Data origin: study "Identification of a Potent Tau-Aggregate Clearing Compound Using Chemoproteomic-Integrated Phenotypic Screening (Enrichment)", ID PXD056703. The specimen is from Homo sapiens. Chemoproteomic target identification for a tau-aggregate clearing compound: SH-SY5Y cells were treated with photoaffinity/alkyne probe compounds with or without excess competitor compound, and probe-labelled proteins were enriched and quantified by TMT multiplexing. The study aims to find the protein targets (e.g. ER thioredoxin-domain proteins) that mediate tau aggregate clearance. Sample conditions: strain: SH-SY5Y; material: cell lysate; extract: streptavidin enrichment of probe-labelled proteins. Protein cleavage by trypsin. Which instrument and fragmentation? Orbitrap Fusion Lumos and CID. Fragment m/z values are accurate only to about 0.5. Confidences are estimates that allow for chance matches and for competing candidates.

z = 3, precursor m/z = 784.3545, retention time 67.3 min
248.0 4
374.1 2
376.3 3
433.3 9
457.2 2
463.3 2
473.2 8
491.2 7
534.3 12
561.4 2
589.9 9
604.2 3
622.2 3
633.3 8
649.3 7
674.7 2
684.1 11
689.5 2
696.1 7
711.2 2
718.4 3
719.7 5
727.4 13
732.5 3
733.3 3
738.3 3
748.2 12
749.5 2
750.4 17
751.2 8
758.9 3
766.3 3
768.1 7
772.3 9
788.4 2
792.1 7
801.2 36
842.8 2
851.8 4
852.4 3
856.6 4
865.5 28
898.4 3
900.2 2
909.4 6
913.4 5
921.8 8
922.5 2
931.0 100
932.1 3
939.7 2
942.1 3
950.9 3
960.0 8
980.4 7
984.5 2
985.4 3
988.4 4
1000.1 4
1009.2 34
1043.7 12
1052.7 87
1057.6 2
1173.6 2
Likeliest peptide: SC[+57.0215]SGVMEFSTSGHAYTDTGK[+229.1629] (confidence 0.99)
Molecular formula: C95[13C]4H152N25[15N]O36S2
Cleavages seen: 15 of 19
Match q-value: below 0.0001
Protein match: Isoform 2 of Non-selective voltage-gated ion channel VDAC3 (VDAC3, Q9Y277-2)
Organism: Homo sapiens
Neutral mass: 2350.042 Da
Peak labels: y1 = 376.3, y2 = 433.3, y3 = 534.3, y4 = 649.3, y5 = 750.4, y6 = 913.4, y6(2+) = 457.2, y7 = 984.5, y9(2+) = 589.9, y10(2+) = 633.3, y11(2+) = 684.1, y12(2+) = 727.4, y14(2+) = 865.5, y15(2+) = 931.0, y17(2+) = 1009.2, y18(2+) = 1052.7, b2 = 248.0, b5 = 491.2, b6 = 622.2, b8 = 898.4, b9 = 985.4, b14(2+) = 719.7, b16(2+) = 851.8, b17(2+) = 909.4, b18(2+) = 960.0, b19(2+) = 988.4, y18-18(2+) = 1043.7, b4-18 = 374.1, b5-18 = 473.2, b6-18 = 604.2, b7-18 = 733.3, y13(2+) or b15(2+) = 801.2